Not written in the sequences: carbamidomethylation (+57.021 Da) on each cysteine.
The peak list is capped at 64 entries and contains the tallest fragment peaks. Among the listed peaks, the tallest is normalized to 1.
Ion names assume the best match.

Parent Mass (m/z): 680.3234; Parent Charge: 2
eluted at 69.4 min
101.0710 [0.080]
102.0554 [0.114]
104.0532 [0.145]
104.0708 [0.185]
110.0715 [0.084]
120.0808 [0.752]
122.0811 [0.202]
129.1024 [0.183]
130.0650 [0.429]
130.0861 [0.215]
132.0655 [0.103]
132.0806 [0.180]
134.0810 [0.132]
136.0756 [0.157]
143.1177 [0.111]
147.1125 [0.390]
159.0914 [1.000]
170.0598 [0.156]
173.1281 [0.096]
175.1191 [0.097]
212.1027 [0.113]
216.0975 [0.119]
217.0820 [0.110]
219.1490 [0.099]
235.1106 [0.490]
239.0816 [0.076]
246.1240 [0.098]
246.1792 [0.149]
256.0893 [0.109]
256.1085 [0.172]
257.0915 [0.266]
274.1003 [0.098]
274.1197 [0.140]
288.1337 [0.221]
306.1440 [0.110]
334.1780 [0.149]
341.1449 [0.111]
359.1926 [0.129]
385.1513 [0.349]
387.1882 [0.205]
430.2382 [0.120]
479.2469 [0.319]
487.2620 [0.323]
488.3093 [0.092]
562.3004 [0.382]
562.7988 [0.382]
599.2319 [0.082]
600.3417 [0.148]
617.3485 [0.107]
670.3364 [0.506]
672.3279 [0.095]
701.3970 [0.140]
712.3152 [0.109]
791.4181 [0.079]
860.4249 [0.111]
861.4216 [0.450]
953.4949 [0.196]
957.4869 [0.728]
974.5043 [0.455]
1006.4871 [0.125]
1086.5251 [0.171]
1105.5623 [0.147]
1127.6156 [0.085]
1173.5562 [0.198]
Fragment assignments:
y_1 147.11
y_2 246.18
y_4 488.31
y_5 617.35
y_7 860.42
y_8 957.49
y_8++ 479.25
y_9 1086.53
y_10 1173.56
b_2 274.12
y_1-H2O 129.10
y_1-NH3 130.09
b_2-H2O 256.11
b_3-H2O 385.15
a_2 246.12
int(EPN) 341.14
int(PNEEE) 599.23
int(PNEEEL) 712.32
Imm-E 102.06
Imm-W 159.09
Sequences that fit: {"WSEPNEEELVK": "99%"}
Mods: none
Chemical formula: C60H90N14O22
Calculated mass: 1358.6354 Da
Matched intensity: 35%
Bond coverage: 8 of 10
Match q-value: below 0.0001
Observed mass: 1358.632 Da
Residues the ladder does not order: N5-E6, E8-L9

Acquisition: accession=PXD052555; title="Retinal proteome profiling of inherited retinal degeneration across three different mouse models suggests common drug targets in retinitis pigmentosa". The sample derives from Mus musculus. Retinal proteomes of inherited retinal degeneration mouse models were compared with age- and sex-matched wild-type mice to find shared disease pathways and possible drug targets in retinitis pigmentosa. This set holds the rd10 cohort reared in darkness to postnatal day 28, then moved to cyclic light and sampled at postnatal day 38, with 6 rd10 and 6 wild-type retinas analysed by data-dependent acquisition. Recorded for this sample: material: retina; genotype: wild type; health: healthy; time: postnatal day 38; setting: dark rearing to postnatal day 28, then cyclic light rearing for 9 days; sex: female. Peptides were generated by digestion with trypsin. Which instrument and fragmentation? Q Exactive and HCD.